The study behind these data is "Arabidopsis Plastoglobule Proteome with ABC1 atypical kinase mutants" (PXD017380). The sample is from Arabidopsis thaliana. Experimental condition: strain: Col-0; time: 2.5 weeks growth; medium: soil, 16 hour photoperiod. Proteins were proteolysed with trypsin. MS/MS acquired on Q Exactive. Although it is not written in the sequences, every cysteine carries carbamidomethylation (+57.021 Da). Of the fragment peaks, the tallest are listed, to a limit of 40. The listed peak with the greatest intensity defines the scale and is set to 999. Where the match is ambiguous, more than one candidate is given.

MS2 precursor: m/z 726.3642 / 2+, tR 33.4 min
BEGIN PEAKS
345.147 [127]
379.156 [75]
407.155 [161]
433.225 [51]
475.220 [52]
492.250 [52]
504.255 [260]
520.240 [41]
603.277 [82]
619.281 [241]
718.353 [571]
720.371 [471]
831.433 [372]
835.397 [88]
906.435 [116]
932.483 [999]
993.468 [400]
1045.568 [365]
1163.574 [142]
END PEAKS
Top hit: GGYEITIVDASNGR
Posterior probability: 90%
Lower-ranked matches: none close
Calculated monoisotopic mass: 1450.7052 Da
Mass error: +5.9 ppm
Bonds covered: 6 of 13
Residues whose order the peaks leave open: G1-E4, A10-R14
Explained peaks: b4 (407.155), a5 (492.250), y5 (504.255), b5 (520.240), b6-H2O (603.277), y6 (619.281), y7 (718.353), y8 (831.433), y9 (932.483), y10 (1045.568)